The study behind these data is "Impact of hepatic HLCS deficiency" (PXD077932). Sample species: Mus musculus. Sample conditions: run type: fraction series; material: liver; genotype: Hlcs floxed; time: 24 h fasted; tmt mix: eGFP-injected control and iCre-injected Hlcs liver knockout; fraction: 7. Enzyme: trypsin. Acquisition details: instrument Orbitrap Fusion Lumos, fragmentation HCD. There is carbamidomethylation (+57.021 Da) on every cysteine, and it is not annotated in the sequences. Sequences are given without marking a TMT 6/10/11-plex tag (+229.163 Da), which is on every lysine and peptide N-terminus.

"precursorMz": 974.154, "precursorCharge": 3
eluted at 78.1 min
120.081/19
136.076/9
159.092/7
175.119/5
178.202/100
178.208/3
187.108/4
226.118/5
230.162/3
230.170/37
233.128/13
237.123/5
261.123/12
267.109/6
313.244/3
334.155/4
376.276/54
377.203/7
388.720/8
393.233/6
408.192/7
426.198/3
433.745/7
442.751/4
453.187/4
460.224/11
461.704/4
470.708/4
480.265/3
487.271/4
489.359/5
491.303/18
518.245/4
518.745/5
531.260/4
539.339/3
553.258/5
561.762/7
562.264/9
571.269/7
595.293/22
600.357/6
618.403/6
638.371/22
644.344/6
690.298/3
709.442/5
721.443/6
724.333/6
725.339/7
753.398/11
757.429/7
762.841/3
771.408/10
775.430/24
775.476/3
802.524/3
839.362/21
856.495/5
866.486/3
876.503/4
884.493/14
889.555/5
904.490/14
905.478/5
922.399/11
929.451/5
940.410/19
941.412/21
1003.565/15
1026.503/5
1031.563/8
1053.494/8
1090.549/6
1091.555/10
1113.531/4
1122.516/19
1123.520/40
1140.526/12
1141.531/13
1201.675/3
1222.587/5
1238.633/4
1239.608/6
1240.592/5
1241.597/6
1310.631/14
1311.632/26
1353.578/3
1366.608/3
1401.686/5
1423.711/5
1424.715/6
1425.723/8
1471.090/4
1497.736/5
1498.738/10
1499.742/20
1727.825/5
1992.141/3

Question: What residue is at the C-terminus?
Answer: Lysine, K.

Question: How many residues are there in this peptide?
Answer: Length: 20 residues.

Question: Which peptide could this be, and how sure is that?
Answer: YSN[+0.9840]EDTLSVALPYFWEHFDK (prob. 0.99)

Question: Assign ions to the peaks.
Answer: 376.276 y1, 230.170 cleaved tag, 775.430 y4, 595.293 b3, 638.371 y3, 941.412 b6 isotope, 839.362 b5, 120.081 imm F, 940.410 b6, 1122.516 b8-H2O, 491.303 y2, 1310.631 b10, 1141.531 b8 isotope, 1140.526 b8, 922.399 b6-H2O, 136.076 imm Y, 1053.494 b7, 1425.723 b11 2nd isotope, 159.092 imm W, 408.192 int(PYF), 1424.715 b11 isotope, 393.233 b1, 724.333 b4, 1090.549 y6, 1497.736 y9, 1423.711 b11, 453.187 int(WEH), 480.265 b2

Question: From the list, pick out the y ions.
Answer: y1, y2, y3, y4, y6 and y9.